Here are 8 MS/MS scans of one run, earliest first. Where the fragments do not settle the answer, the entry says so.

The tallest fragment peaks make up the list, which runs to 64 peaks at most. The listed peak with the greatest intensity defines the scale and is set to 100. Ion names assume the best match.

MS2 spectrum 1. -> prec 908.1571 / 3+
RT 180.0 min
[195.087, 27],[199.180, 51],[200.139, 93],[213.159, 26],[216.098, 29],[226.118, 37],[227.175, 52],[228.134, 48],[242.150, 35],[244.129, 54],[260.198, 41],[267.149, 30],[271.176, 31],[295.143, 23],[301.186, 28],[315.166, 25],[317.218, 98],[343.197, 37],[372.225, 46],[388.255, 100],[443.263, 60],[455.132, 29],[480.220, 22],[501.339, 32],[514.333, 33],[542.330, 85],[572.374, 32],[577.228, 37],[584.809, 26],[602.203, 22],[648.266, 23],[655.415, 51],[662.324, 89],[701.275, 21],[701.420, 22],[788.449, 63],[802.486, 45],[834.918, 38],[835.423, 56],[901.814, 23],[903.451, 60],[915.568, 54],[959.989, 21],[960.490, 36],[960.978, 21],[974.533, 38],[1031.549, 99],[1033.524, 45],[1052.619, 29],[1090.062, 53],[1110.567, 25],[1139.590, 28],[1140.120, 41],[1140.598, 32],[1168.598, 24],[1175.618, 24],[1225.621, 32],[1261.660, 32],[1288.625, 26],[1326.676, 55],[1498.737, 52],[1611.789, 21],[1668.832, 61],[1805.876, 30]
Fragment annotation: 195.09 (internal-HG) | 200.14 (b2+) | 213.16 (internal-VI) | 226.12 (internal-ATA-H2O) | 228.13 (internal-GLG) | 242.15 (internal-AAV) | 244.13 (internal-ATA) | 260.20 (y2+) | 301.19 (b3+) | 315.17 (internal-ATAA) | 317.22 (y3+) | 343.20 (internal-TAAV) | 372.23 (b4+) | 388.26 (y4+) | 443.26 (b5+) | 501.34 (y5+) | 514.33 (a6+) | 542.33 (b6+) | 572.37 (y6+) | 584.81 (y11++) | 655.42 (b7+) | 701.42 (y7+) | 788.45 (y8+) | 802.49 (b8+) | 834.92 (y17++) | 835.42 (y17++ 13C) | 901.81 (precursor-NH3+++) | 903.45 (y18++) | 915.57 (b9+) | 959.99 (y19++) | 960.49 (y19++ 13C) | 974.53 (y9+) | 1031.55 (y10+) | 1033.52 (y20++) | 1052.62 (b10+) | 1090.06 (y21++) | 1110.57 (b22++) | 1139.59 (y22++) | 1168.60 (y11+) | 1225.62 (y12+) | 1326.68 (y13+) | 1498.74 (y15+) | 1611.79 (y16+) | 1668.83 (y17+) | 1805.88 (y18+)
Leading candidate: KATAAVIFLHGLGDTGHGWSEALAGIK as its M+2 isotope - 0.99

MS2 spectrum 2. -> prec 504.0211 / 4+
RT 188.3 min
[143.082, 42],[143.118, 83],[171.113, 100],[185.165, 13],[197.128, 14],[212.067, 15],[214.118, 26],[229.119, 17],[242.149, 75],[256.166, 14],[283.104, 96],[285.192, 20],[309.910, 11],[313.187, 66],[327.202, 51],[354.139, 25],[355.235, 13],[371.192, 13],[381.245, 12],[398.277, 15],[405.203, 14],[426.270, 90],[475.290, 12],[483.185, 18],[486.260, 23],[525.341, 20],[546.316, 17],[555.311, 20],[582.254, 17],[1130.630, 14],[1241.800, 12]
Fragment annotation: 143.08 (internal-AA) | 143.12 (a2+) | 171.11 (b2+) | 214.12 (internal-NV) | 229.12 (internal-VE) | 242.15 (b3+) | 256.17 (internal-AAL) | 285.19 (a4+) | 313.19 (b4+) | 327.20 (internal-AAAL) | 355.24 (internal-AALV) | 371.19 (internal-VEAA) | 398.28 (a5+) | 426.27 (b5+) | 475.29 (y5+) | 486.26 (y10-NH3++) | 525.34 (b6+) | 546.32 (y6+)
Leading candidate: VAAALVEAANNVDDLAGALSK as its M+1 isotope - 0.70; else VAAALVEAANN(deam)VDDLAGALSK - 0.10; else VAAALVEAAN(deam)NVDDLAGALSK - 0.05
Deamidation and a 13C precursor both add about 1 Da.

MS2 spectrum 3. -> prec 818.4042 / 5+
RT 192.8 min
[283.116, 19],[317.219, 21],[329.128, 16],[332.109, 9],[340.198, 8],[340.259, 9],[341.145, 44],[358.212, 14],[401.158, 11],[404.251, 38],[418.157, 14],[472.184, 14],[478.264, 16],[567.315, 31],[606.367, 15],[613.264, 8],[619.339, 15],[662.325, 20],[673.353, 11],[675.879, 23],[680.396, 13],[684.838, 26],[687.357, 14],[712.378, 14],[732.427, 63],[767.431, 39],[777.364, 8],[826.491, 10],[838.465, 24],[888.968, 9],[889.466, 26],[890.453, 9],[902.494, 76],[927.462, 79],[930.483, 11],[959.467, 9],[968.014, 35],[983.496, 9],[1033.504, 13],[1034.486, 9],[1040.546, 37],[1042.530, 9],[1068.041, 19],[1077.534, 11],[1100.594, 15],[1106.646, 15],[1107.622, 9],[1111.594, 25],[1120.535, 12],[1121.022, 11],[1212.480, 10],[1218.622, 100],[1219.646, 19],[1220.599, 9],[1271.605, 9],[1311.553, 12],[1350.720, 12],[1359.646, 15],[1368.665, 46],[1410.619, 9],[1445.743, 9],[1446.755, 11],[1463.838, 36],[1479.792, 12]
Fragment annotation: 317.22 (y3+) | 329.13 (internal-PC(cam)A) | 340.20 (b4-H2O+) | 341.15 (internal-PDQ) | 358.21 (b4+) | 404.25 (y4+) | 472.18 (internal-PDQM) | 567.32 (y5+) | 619.34 (b12++) | 675.88 (b13++) | 680.40 (y6+) | 684.84 (y12++) | 732.43 (b14++) | 767.43 (y7+) | 838.47 (b16++) | 902.49 (b17++) | 927.46 (y8+) | 968.01 (b18++) | 1040.55 (y9+) | 1068.04 (b20-H2O++) | 1111.59 (y10+) | 1271.61 (y11+) | 1368.67 (y12+) | 1463.84 (b14+)
Leading candidate: ATGKPAQYIAVHIIPDQMMSFGGSTDPC(cam)ALC(cam)SLYSIGK as its M+3 isotope - 0.90

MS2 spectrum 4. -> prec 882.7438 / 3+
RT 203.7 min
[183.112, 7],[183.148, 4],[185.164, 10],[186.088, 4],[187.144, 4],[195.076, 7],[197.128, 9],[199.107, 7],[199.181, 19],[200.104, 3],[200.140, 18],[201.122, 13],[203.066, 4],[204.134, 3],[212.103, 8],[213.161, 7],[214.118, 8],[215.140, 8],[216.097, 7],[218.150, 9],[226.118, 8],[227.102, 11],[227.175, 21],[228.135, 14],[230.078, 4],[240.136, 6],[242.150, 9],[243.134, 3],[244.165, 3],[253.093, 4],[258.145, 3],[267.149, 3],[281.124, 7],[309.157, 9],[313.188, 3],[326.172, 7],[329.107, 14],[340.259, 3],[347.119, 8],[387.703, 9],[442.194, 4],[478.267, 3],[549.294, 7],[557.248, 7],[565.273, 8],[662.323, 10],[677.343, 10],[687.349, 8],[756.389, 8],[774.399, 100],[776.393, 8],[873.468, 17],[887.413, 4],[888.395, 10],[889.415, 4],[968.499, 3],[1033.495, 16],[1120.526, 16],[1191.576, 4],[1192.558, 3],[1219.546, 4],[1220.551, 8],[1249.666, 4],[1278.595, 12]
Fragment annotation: 186.09 (internal-AN) | 197.13 (internal-VP) | 200.10 (internal-QA) | 200.14 (y2-H2O+) | 201.12 (y2-NH3+) | 203.07 (b2+) | 215.14 (internal-IE-CO) | 218.15 (y2+) | 226.12 (internal-PGA) | 240.14 (internal-GSI-H2O) | 242.15 (internal-AVA) | 243.13 (internal-IE) | 258.15 (internal-GSI) | 329.11 (b4-H2O+) | 347.12 (b4+) | 387.70 (y8++) | 442.19 (b5-H2O+) | 549.29 (y5+) | 677.34 (y7+) | 756.39 (y8-H2O+) | 774.40 (y8+) | 873.47 (y9+) | 887.41 (b9+) | 1033.50 (y10+) | 1120.53 (y11+) | 1191.58 (y12+) | 1219.55 (b12+) | 1220.55 (b12+ 13C) | 1278.60 (y13+)
Leading candidate: DSGSIEQAVANFFSASC(cam)VPGATTEAK as its M+2 isotope - 0.55; else DSGSIEQAVAN(deam)FFSASC(cam)VPGATTEAK as its M+1 isotope - 0.25; else DSGSIEQ(deam)AVANFFSASC(cam)VPGATTEAK as its M+1 isotope - 0.20
Deamidation and a 13C precursor both add about 1 Da.

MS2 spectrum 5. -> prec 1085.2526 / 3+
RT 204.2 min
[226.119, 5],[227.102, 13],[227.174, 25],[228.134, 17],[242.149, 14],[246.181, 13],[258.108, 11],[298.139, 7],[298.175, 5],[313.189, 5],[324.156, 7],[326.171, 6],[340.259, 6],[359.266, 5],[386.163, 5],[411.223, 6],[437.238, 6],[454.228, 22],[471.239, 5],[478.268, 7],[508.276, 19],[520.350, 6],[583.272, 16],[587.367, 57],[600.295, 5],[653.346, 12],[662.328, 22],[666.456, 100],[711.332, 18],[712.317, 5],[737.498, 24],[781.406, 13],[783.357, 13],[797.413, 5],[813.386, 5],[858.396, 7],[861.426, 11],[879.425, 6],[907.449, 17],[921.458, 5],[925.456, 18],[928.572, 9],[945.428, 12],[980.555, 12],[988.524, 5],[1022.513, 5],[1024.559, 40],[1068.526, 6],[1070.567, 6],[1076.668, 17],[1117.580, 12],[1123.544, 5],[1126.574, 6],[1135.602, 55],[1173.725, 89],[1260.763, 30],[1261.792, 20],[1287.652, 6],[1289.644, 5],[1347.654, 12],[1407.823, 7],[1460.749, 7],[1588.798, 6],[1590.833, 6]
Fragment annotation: 227.10 (internal-PE) | 227.17 (internal-LL) | 242.15 (internal-LQ) | 246.18 (y2+) | 258.11 (internal-EQ) | 298.14 (internal-PEA) | 298.18 (internal-SPL) | 324.16 (internal-PPE) | 326.17 (internal-LPD) | 359.27 (y3+) | 411.22 (b4+) | 437.24 (internal-PPEI) | 454.23 (internal-PDLQ) | 508.28 (internal-PPEIA) | 520.35 (internal-PPLLV) | 583.27 (internal-PDLQE) | 587.37 (y11++) | 653.35 (b6+) | 666.46 (y6+) | 711.33 (internal-PDLQEQ) | 737.50 (y7+) | 781.41 (b7+) | 907.45 (b9-H2O+) | 925.46 (b9+) | 1022.51 (b10+) | 1076.67 (y10+) | 1117.58 (b11-H2O+) | 1135.60 (b11+) | 1173.73 (y11+) | 1260.76 (y12+) | 1347.65 (b13+) | 1407.82 (y13+) | 1460.75 (b14+) | 1588.80 (b15+)
Leading candidate: LPEALEQGSPLPDLQEQFSPPEIAPPLLVK as its M+1 isotope - 0.95

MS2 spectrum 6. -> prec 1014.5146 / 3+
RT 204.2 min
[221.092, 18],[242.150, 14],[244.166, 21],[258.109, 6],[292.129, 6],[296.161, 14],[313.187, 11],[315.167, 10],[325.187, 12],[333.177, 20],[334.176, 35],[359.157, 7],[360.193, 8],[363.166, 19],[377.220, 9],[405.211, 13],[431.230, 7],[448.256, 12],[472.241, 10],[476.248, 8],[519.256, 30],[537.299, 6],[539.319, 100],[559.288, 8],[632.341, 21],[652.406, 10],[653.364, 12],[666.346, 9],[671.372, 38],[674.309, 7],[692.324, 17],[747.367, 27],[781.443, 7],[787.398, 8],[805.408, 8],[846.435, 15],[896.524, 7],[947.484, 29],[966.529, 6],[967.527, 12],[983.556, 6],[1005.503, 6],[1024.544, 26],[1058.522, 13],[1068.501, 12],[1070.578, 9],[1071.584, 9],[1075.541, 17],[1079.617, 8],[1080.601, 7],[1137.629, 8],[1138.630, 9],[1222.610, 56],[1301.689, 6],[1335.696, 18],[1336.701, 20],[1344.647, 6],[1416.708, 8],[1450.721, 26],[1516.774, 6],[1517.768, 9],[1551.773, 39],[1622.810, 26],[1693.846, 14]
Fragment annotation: 244.17 (y2+) | 296.16 (internal-PPT) | 334.18 (internal-YLG) | 359.16 (internal-QET) | 472.24 (internal-QETL) | 539.32 (y5+) | 652.41 (y6+) | 653.36 (b6-H2O+) | 666.35 (internal-PPTIQE) | 671.37 (b6+) | 781.44 (y7+) | 966.53 (b9+) | 967.53 (y8+) | 1024.54 (y9+) | 1079.62 (b10+) | 1137.63 (y10+) | 1138.63 (y10+ 13C) | 1336.70 (b12+) | 1516.77 (y13+) | 1517.77 (y13+ 13C)
Leading candidate: KAQETLPPTIQEWTDYLGWELPPTPK as its M+3 isotope - 0.85; else KAQETLPPTIQ(deam)EWTDYLGWELPPTPK as its M+2 isotope - 0.05
Deamidation and a 13C precursor both add about 1 Da.

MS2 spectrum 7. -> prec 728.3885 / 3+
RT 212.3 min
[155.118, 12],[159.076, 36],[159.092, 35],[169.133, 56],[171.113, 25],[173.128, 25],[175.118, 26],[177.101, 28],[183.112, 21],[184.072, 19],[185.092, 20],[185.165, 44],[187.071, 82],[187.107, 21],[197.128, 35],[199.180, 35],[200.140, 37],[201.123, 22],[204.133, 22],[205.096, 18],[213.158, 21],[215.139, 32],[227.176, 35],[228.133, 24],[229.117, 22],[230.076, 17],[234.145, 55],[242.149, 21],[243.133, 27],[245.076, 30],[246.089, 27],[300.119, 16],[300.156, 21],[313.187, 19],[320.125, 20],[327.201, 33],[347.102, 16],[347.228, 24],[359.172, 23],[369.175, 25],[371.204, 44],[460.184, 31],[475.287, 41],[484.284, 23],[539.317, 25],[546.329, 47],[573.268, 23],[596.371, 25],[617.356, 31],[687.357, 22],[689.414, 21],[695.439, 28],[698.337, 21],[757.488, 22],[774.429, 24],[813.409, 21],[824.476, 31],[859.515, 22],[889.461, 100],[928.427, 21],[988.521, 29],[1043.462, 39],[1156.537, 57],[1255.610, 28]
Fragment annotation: 201.12 (y4-NH3++) | 234.15 (y2+) | 347.23 (y3+) | 475.29 (y5+) | 484.28 (b5+) | 546.33 (y6+) | 774.43 (y8+) | 889.46 (y9+) | 988.52 (y10+)
Leading candidate: K(carb)VAAALVEAANNVDDLAGALSK - 0.20; else (carb)-KVAAALVEAANNVDDLAGALSK - 0.15
Too few site-determining ions to place the modification firmly.

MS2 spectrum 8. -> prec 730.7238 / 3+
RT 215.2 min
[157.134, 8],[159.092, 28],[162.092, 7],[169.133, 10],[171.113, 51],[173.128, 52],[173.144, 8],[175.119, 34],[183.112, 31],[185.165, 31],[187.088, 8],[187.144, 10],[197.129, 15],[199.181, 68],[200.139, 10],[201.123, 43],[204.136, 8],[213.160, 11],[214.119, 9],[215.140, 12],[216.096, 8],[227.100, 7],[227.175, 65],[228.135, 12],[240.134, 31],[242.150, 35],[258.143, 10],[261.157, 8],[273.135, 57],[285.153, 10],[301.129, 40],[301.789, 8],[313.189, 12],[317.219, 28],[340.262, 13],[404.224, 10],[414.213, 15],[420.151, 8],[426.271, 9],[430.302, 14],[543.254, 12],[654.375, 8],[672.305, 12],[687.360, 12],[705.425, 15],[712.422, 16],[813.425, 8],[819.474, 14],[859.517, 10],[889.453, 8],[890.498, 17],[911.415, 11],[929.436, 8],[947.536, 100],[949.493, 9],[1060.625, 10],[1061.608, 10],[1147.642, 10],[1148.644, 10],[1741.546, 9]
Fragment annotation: 159.09 (imm(W)) | 240.13 (internal-VTG-H2O) | 242.15 (internal-IGA) | 258.14 (internal-VTG) | 273.14 (a2+) | 301.13 (b2+) | 317.22 (y3+) | 414.21 (b3+) | 430.30 (y4+) | 543.25 (b4+) | 672.31 (b5+) | 705.43 (y6+) | 819.47 (y7+) | 890.50 (y8+) | 911.42 (b8-H2O+) | 929.44 (b8+) | 947.54 (y9+) | 1060.63 (y10+) | 1147.64 (y11+) | 1148.64 (y11+ 13C)
Leading candidate: NWIEEVTGLSIGANFQLGLK as its M+1 isotope - 0.99

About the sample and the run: The sample was prepared from Taeniopygia guttata. Recorded for this sample: run type: fraction series; extract: RIPA buffer protein extract, SDS-PAGE in-gel tryptic digest. Enzyme: trypsin. These are HCD spectra acquired on Q Exactive.